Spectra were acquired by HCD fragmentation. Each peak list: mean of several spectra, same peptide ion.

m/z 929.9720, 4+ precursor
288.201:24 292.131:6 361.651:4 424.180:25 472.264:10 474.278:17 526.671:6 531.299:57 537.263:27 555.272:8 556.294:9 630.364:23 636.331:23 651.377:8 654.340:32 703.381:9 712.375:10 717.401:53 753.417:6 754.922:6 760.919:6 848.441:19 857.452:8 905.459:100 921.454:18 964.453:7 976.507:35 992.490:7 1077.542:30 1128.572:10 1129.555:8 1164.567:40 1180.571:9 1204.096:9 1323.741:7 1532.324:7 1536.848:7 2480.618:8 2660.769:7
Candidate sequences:
1. ESGPALVK[Oxidation]PTQTLTLTC[Carbamidomethyl]TFSGFSLSTAGMSVGWIR, probability 90%
Modifications: oxidation on K8 and carbamidomethylation on C17
Elemental formula: C164H262N42O52S2
Calculated mass: 3715.8590 Da
Ions assigned:
y8: 905.459
y4: 531.299
y6: 717.401
y11: 1164.567
b7: 654.340
y10: 1077.542
b6-H2O: 537.263
b5-H2O: 424.180
y2: 288.201
y5: 630.364
b7-H2O: 636.331
y7: 848.441
y3: 474.278
b6: 555.272
internal-FSG: 292.131